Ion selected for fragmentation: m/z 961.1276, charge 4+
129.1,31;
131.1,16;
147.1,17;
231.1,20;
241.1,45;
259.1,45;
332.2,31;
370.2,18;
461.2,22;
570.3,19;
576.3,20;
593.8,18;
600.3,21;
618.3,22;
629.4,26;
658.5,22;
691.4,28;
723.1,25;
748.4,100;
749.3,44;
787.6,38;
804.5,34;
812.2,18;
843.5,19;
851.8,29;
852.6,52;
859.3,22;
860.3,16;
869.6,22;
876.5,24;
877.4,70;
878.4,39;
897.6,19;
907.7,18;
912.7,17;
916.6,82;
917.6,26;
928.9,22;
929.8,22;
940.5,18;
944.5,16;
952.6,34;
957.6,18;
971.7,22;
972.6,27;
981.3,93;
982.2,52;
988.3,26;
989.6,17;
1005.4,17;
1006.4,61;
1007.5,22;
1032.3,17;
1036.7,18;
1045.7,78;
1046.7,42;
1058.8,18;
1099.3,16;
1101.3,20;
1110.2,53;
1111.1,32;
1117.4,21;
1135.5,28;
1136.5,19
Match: ADRNLKTEEEEEEEEEEEEDDEEEEGDDEGQK
Estimated probability: 0.99
Not ruled out: -
PTMs: none | Precursor error: +2.0 ppm | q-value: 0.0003 | Source protein: Apoptotic chromatin condensation inducer in the nucleus (ACIN1, Q9UKV3) | Location: 263-294 | Organism: Homo sapiens
Peak annotations:
y7: 748.4
b16++: 981.3
b15++: 916.6
b17++: 1045.7
y8: 877.4
y9: 1006.4
b18++: 1110.2
y7 iso1: 749.3
y8 iso1: 878.4
b13++: 787.6
y3: 332.2
y1-H2O: 129.1
y6: 691.4
y10: 1135.5
b12++: 723.1
y9 iso1: 1007.5
y4: 461.2
b11++: 658.5
y10-H2O: 1117.4
y5: 576.3
b5: 570.3
y10 iso1: 1136.5
b10++: 593.8
b17-H2O++: 1036.7
y1: 147.1

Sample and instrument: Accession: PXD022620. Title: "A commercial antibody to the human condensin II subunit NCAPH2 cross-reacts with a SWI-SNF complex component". Sample organism: Homo sapiens. Sample conditions: extract: on-bead tryptic digest of immunoprecipitate; method: Orbitrap Fusion. Enzyme: trypsin. MS/MS fragmentation: HCD. Fragment m/z values are accurate only to about 0.5.